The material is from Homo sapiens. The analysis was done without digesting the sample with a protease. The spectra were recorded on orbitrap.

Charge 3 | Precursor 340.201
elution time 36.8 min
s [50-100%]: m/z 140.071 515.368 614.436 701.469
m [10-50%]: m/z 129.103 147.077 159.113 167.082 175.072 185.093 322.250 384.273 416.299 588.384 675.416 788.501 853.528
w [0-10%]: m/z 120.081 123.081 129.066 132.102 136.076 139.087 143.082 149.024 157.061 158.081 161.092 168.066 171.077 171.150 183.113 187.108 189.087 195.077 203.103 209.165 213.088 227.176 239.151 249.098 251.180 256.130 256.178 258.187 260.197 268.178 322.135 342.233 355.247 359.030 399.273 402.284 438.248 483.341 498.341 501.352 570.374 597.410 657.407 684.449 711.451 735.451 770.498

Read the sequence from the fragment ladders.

The 3+ precursor ion, m/z 340.201, has neutral mass 1017.581 Da.

The y ions, taken from the C-terminus, build up from water plus a proton (19.018):
y1 132.102: +113.084 = L/I
y2 260.197: +128.095 = K
y3 416.299: +156.102 = R
y4 515.368: +99.069 = V
y5 614.436: +99.068 = V
y6 701.469: +87.033 = S
y7 788.501: +87.032 = S
Final y -> MH+: 230.09 = possibly E + T

Sequence with mass gaps: {230.09}SSVVRKL. Leu and Ile weigh the same, so both are written L.

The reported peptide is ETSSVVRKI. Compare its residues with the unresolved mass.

The gap of 230.09 is ET, calculated 230.090.
Peptide mass: 1017.582 Da (calculated).

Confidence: very high
Fragment ions: y4 515.368 | y5 614.436 | y6 701.469 | y7 788.501 | internal-SV-CO 159.113 | y3 416.299 | internal-SS-CO 147.077 | internal-SS 175.072 | internal-VRK 384.273 | y7-H2O 770.498 | internal-TS-CO 161.092 | internal-VVRK 483.341 | y4-NH3 498.341 | internal-SV 187.108 | b2-H2O 213.088 | y3-NH3 399.273 | y2 260.197 | internal-TS-H2O 171.077 | y6-NH3 684.449 | y4²⁺ 258.187 | internal-TS 189.087 | y1 132.102 | internal-VR 256.178 | a2 203.103 | y6-H2O²⁺ 342.233 | internal-SS-H2O 157.061 | y5-NH3 597.410 | internal-VVR 355.247